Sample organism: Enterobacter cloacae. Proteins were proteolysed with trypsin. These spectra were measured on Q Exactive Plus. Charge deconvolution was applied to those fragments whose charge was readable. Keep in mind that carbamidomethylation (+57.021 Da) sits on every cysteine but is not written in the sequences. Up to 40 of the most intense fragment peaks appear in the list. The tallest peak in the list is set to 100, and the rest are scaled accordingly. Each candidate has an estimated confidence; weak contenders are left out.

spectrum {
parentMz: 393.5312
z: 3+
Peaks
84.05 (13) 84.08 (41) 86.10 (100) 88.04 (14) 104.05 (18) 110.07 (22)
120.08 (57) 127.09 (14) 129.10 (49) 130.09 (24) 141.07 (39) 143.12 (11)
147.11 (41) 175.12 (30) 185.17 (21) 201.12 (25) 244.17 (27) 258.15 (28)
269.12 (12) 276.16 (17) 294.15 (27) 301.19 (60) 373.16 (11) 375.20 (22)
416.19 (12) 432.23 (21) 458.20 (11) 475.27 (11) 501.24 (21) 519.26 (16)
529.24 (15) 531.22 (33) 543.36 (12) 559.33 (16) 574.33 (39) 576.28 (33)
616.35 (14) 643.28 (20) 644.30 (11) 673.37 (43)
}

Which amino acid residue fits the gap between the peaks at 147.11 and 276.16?
gap=129.05; residue=glutamate (E); residue mass=129.04

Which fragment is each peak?
immonium E-18 84.05
immonium K-17 84.08
immonium L/I 86.10
immonium D 88.04
immonium F 120.08
y1-18 129.10
y1-17 130.09
y1 147.11
y2-18 258.15
y2 276.16
b4 458.20
a5 501.24
b5 529.24
b6 643.28

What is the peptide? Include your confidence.
ADRDANFIEK
Confidence: 99%

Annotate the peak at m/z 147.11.
The signal at m/z 147.11 is annotated y1: the last residue (K), charge 1+.

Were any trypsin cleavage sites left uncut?
The enzyme failed to cut after R3, giving a count of 1.

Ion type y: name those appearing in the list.
y1 and y2.